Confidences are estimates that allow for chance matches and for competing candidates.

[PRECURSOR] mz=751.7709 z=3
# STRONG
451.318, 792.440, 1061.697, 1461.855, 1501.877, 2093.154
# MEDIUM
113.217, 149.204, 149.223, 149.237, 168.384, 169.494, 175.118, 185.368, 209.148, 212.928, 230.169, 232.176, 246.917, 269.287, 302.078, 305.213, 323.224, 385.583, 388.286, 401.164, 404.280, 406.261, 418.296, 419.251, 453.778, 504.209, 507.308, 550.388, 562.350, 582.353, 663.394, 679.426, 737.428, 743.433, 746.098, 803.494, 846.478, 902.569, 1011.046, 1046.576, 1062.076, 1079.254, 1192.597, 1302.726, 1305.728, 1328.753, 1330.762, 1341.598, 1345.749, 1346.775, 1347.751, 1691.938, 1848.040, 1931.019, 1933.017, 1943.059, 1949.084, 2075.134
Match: (tmtpro)-TGVTEPTSDILREVK(tmtpro)
Posterior probability: 99%
Mods: a TMTpro tag on the N-terminus and a TMTpro tag on K15 | Calculated mass: 2252.2873 Da | Mass error: +1.6 ppm | Intensity explained: 37% | Cleavages seen: 8 of 14 | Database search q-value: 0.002 | Protein: Mast cell protease 4 (Mcpt4, Q3UN88) | Neutral mass: 2252.291 Da | Residues the ladder does not order: G2-V3, P6-D9, I10-R12
Matched peaks:
tag ion: 305.213
int(PTSD): 401.164
b1: 406.261
y1: 451.318
y2: 550.388
b3: 562.350
b4: 663.394
y3: 679.426
precursor-NH3^3: 746.098
b5: 792.440
y12^2: 846.478
y6: 1061.697
b9: 1192.597
y10: 1461.855
y12: 1691.938
y14: 1848.040

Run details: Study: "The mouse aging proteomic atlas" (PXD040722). Biological source: Mus musculus. Sample conditions: strain: C57BL/6J; genotype: wild type; mixed in run: ages 6, 15, 24 and 30 months. Proteins were cut into peptides with trypsin. Recorded on Orbitrap Fusion Lumos.